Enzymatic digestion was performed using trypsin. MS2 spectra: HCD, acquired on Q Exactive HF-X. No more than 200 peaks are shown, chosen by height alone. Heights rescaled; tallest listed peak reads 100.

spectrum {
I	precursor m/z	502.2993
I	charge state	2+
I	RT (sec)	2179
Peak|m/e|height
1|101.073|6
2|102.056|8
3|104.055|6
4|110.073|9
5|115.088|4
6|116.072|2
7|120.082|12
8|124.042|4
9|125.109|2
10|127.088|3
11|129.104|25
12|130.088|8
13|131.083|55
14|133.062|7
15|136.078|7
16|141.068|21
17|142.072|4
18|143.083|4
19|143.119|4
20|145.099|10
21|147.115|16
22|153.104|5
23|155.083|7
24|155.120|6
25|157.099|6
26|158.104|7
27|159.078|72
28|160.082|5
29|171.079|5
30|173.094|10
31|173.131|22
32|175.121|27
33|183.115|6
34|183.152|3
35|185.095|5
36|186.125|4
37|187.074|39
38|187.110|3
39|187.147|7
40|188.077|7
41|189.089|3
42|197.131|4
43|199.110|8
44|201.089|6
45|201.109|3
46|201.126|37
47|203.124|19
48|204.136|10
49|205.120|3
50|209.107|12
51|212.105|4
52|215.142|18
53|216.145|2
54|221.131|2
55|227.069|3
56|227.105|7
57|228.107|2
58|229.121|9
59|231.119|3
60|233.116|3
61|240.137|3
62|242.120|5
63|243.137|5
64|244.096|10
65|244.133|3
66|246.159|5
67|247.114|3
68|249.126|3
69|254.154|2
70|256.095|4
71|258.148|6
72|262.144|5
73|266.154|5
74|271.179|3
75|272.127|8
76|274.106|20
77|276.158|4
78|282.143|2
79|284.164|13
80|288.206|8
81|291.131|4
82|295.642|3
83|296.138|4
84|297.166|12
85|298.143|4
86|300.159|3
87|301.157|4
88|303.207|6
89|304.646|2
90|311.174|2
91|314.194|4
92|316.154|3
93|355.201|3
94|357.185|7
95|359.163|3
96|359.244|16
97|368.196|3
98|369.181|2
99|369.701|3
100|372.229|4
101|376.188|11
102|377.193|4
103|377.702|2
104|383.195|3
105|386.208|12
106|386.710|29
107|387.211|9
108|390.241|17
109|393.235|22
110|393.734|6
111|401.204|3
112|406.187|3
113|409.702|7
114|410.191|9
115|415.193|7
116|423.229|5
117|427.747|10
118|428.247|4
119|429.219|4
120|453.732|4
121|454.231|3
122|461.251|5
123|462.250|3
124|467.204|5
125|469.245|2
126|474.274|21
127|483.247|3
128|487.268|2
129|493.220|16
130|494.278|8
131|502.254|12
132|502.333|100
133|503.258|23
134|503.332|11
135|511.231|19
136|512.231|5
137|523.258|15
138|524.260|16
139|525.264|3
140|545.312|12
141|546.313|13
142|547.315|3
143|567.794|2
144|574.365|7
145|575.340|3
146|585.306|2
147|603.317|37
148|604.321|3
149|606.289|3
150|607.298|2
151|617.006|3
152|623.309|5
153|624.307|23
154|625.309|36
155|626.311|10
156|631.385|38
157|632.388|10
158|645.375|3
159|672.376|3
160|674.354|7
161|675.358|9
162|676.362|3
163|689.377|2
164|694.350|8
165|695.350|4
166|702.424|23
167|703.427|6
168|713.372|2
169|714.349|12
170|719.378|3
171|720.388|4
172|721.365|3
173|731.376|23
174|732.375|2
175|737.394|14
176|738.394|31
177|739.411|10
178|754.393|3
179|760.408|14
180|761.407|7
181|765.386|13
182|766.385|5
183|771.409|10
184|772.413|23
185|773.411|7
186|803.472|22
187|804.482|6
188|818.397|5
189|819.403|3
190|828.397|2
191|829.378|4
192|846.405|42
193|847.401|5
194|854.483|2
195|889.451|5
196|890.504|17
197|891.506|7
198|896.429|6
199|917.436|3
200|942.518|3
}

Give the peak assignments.
y1+ +K: 147.12
y2+ +G: 204.14
y3+ +V: 303.21
y4+ +S: 390.24
y6+ +AI: 574.37
y7+ +G: 631.39
y8+ +A: 702.42
y9+ +T: 803.47
y10+ +S: 890.50
b2+ +LS: 201.13
y1-H2O+: 129.10
y1-NH3+: 130.09
y2-H2O+: 186.13
y2-NH3+: 187.11
y4-H2O+: 372.23
y9-H2O++: 393.24
b2-H2O+: 183.12
b3-H2O+: 284.16
b4-H2O+: 355.20
a2+: 173.13
y9-H2O++ isotope: 393.73
y7+ isotope: 632.39
y8+ isotope: 703.43
y9+ isotope: 804.48
y10+ isotope: 891.51

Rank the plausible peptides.
LSTAGAISVGK - near certain, 99%
Looks chimeric with: HASNTPMAAEAFEK [z=3] - b2+ 209.11, y2+ 276.16, b3+ 296.14, y3+ 423.23, b5+ 511.23, y5+ 623.31, y6+ 694.35, y7+ 765.39, y8+ 896.43